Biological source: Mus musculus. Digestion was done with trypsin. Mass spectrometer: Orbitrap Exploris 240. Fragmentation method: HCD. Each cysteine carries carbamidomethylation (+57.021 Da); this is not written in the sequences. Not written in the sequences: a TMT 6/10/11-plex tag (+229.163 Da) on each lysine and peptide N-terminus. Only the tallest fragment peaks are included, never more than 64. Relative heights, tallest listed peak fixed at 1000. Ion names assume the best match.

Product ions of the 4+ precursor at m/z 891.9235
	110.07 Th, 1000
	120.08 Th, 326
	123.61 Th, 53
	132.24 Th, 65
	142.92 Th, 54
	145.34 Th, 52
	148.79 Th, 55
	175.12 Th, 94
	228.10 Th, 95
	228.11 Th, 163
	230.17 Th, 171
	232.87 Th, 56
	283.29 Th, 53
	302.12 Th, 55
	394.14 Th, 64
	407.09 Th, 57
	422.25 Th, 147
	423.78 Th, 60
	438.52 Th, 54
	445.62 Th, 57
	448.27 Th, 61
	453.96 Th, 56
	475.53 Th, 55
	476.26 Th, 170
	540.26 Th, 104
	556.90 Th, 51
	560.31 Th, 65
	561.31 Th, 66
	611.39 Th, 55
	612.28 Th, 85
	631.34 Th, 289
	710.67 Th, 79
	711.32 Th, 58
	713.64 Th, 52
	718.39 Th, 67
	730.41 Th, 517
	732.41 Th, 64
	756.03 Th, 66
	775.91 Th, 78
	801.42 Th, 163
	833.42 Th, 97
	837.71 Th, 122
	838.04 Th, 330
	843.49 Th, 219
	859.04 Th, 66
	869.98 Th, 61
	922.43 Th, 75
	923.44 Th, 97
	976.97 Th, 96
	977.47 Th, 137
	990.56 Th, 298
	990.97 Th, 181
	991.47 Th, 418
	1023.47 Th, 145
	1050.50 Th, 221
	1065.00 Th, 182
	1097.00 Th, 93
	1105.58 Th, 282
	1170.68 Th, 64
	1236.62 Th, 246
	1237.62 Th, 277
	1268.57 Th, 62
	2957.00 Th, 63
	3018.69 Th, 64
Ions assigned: 175.12 y1; 560.31 y5; 631.34 y6; 730.41 y7; 843.49 y8; 422.25 y8^2; 990.56 y9; 1105.58 y10; 1236.62 y11; 540.26 b2; 922.43 b11^2; 859.04 b17^3; 1268.57 y20-NH3^2; 476.26 b2-CH4SO; 801.42 b5-CH4SO; 394.14 int(MDF); 110.07 imm. H; 120.08 imm. F; 230.17 whole tag; 1237.62 y11 13C
Sequence: M(ox)YPIDFEKDDDSNFHMDFIVAASNLR (0.90)
Molecular formula: C153[13C]8H240N36[15N]2O49S2 | Monoisotopic mass: 3563.7107 Da | Explained intensity: 53% | Observed mass: 3563.665 Da